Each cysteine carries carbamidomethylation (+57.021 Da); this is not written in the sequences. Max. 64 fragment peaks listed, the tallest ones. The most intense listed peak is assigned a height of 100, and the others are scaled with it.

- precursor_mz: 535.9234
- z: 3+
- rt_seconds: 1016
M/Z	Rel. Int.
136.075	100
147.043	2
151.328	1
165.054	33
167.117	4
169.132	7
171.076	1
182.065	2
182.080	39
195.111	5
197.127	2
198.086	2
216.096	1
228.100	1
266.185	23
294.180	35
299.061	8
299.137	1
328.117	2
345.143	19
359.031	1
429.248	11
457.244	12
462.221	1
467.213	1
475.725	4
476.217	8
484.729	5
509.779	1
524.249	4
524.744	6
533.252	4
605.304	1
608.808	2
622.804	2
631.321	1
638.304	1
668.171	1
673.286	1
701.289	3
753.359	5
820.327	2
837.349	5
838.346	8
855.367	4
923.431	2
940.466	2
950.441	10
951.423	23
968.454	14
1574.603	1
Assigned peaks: immonium Y = 136.075; internal-PP-CO = 167.117; internal-PV-CO = 169.132; y1 = 182.080; internal-PP = 195.111; internal-PV = 197.127; b2-H2O = 198.086; b2 = 216.096; internal-PPV = 294.180; y2 = 345.143; internal-PPVY = 457.244; b8-H2O++ = 475.725; b8-NH3++ = 476.217; b8++ = 484.729; b9-H2O++ = 524.249; b9-NH3++ = 524.744; b9++ = 533.252; b11-NH3++ = 622.804; b11++ = 631.321; b6-NH3 = 701.289; internal-PHMHHL = 753.359; b7-H2O = 837.349; b7-NH3 = 838.346; b7 = 855.367; b8-H2O = 950.441; b8-NH3 = 951.423; b8 = 968.454
Suggested sequence: QSPHMHHLPPVYY, confident, 99%
Modified residues: none | Chemical formula: C75H104N20O18S | Precursor error: -4.6 ppm | Backbone bonds with an ion: 6 of 12 | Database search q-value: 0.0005 | Protein match: ADAMTS-like protein 2 (Adamtsl2, Q7TSK7) | Residues: 332-344 | Species: Mus musculus | Measured neutral mass: 1604.748 Da

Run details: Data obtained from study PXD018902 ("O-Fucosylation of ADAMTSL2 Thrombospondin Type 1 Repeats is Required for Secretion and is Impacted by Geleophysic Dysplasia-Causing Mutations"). Organism(s): Mus musculus. Sample details: strain: HEK293T (expression host); material: purified recombinant ADAMTSL2-Myc-6xHis protein. The protease here was chymotrypsin. The instrument in this experiment was Q Exactive; ions were fragmented by HCD.